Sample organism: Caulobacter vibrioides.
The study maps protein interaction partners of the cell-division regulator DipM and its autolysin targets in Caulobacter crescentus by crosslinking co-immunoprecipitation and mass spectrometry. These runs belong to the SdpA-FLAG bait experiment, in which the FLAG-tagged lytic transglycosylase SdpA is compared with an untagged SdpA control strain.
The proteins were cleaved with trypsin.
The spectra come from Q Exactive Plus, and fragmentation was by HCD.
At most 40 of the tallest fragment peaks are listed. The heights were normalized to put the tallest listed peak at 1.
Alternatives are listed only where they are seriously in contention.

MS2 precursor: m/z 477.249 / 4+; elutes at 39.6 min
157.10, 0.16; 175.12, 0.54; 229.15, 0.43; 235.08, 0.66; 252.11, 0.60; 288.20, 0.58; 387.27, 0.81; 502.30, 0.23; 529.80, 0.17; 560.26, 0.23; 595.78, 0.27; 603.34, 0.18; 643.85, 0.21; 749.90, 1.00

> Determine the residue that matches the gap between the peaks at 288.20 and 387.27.
The gap comes to 99.07. The residue that fits is valine (V), residue mass 99.07.

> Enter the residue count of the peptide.
17 amino acid residues.

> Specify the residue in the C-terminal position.
R, arginine.

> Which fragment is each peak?
b2 157.10, y1 175.12, internal NH 252.11, y2 288.20, y3 387.27, y4 502.30, y9^2 529.80, b10^2 560.26, b11^2 595.78, y5 603.34, y11^2 643.85, y13^2 749.90

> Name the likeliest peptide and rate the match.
{"GVNHPDLDRDALTDVLR": "almost certain"}

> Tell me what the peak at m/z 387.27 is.
m/z 387.27 is due to y3, that is, the last 3 residues (VLR), charge 1+.

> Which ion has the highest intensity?
The peak at m/z 749.90 is assigned to y13^2, which represents the last 13 residues (PDLDRDALTDVLR), charge 2+.